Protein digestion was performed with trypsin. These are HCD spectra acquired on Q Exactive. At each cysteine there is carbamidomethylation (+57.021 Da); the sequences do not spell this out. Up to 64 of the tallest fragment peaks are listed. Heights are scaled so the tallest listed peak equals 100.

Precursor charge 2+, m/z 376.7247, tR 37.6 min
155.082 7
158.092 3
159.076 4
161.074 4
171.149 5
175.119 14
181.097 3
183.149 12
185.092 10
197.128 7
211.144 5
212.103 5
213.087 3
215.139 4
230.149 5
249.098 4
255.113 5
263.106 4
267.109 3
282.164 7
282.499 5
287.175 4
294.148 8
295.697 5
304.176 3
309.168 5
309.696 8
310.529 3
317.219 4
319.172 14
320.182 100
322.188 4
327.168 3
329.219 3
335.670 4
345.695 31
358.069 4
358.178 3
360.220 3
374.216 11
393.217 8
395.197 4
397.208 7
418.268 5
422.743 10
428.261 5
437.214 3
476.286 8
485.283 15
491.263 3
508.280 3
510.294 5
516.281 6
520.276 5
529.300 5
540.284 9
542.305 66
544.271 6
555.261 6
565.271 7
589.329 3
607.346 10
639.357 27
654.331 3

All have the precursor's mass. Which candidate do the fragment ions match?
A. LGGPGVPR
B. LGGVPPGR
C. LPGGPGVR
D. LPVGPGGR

Candidate C: LPGGPGVR.

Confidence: 99%
Assignments:
| m/z | ion |
|---|---|
| 155.082 | internal-PG |
| 158.092 | y1-NH3 |
| 175.119 | y1 |
| 183.149 | a2 |
| 211.144 | b2 |
| 212.103 | internal-PGG |
| 320.182 | y7(2+) |
| 428.261 | y4 |
| 485.283 | y5 |
| 542.305 | y6 |
| 639.357 | y7 |